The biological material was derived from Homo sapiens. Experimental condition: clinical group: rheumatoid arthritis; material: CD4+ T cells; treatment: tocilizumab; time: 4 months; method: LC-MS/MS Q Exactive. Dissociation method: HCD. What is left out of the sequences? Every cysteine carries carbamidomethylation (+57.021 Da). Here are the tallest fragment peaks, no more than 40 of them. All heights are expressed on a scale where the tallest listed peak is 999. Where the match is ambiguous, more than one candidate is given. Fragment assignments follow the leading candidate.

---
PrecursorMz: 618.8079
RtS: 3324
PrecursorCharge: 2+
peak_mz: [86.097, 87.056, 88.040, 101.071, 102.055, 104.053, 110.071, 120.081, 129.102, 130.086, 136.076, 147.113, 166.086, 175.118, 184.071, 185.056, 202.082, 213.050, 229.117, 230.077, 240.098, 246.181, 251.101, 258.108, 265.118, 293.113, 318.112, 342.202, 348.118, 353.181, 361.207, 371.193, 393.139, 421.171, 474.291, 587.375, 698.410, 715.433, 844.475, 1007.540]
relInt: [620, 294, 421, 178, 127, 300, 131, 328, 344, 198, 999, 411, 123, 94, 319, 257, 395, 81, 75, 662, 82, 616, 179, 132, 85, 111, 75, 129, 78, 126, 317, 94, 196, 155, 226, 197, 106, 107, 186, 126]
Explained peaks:
* 86.097 = imm. L/I
* 87.056 = a1
* 88.040 = imm. D
* 101.071 = imm. Q
* 102.055 = imm. E
* 129.102 = y1-H2O
* 130.086 = y1-NH3
* 136.076 = imm. Y
* 147.113 = y1
* 202.082 = a2
* 213.050 = b2-NH3
* 229.117 = internal-LD
* 230.077 = b2
* 240.098 = internal-EQ-H2O
* 246.181 = y2
* 258.108 = internal-EQ
* 265.118 = internal-YE-CO
* 293.113 = internal-YE
* 342.202 = internal-LLD
* 353.181 = internal-EQL-H2O
* 361.207 = y3
* 371.193 = internal-EQL
* 393.139 = b3
* 421.171 = internal-YEQ
* 474.291 = y4
* 587.375 = y5
* 698.410 = y6-NH3
* 715.433 = y6
* 844.475 = y7
* 1007.540 = y8
Leading candidate: NDYEQLLDVK
Certainty: very high
Could also be: n/a
PTMs: none
Calculated monoisotopic mass: 1235.6034 Da
Mass error: -1.7 ppm
Share of listed intensity explained: 81%
Backbone bonds with an ion: 8 of 9
Species: Homo sapiens
Precursor neutral mass: 1235.601 Da
Order not shown by the fragments: N1-D2